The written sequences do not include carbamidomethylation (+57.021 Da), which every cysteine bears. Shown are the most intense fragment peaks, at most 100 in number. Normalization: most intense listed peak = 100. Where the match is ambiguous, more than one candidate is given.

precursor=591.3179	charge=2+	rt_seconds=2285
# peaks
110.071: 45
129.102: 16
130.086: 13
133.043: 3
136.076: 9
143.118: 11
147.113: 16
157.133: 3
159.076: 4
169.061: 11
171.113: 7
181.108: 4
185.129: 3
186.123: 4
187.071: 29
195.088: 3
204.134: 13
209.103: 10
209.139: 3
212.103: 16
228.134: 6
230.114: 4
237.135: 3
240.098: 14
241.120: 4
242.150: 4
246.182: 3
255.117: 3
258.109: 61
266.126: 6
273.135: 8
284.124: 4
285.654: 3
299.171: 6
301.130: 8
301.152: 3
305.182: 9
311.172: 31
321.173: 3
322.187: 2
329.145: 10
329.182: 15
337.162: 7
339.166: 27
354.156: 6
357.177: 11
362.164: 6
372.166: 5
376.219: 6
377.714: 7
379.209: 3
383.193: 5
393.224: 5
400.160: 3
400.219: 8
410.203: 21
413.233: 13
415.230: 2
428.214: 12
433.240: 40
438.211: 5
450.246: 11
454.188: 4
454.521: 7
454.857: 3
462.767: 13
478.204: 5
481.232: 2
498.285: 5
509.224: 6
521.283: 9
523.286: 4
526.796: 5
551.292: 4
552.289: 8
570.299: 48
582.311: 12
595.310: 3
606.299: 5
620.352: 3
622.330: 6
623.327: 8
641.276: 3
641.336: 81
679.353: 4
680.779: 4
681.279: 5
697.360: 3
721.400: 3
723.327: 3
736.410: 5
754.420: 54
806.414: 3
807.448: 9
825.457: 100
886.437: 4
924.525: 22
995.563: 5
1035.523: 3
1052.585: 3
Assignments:
ion	m/z
y9	825.46
y7	641.34
b3	258.11
y8	754.42
y6	570.30
H immonium	110.07
y5	433.24
b2	187.07
b4-H2O	339.17
y10	924.53
b5-H2O	410.20
y1	147.11
y1-H2O	129.10
a4	329.18
b3-H2O	240.10
y1-NH3	130.09
y10^2+	462.77
y9^2+	413.23
y2	204.13
b5	428.21
parent-H2O^2+	582.31
b4	357.18
int. AV-CO	143.12
b2-H2O	169.06
int. AH	209.10
y3	305.18
y9-H2O	807.45
y7-H2O	623.33
y6-H2O	552.29
a5	400.22
int. AV	171.11
int. AHGA	337.16
y8^2+	377.71
int. AHG	266.13
int. GAVA	299.17
y4	376.22
int. GAV	228.13
y8-H2O	736.41
y11^2+	498.29
y11	995.56
y12^2+	526.80
int. AIAH	393.22
a2	159.08
a3	230.11
b6-H2O	523.29
int. AVA	242.15
int. AH-CO	181.11
y2-H2O	186.12
y7^2+	321.17
int. AI-CO	157.13
int. HG	195.09
int. IAHG	379.21
b9	806.41
int. AI	185.13
b12	1035.52
y12	1052.59
y6^2+	285.65
int. IAH	322.19
y5-H2O	415.23
Best candidate: EGAVAIAHGATGK
Match probability: 0.99
PTMs: none; Chemical formula: C50H84N16O17; Calculated monoisotopic mass: 1180.6200 Da; Intensity explained: 79%; Bonds covered: 12 of 12; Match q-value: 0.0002

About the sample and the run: Digestion was done with trypsin. Spectra were acquired by HCD fragmentation; the instrument was Orbitrap Exploris 480.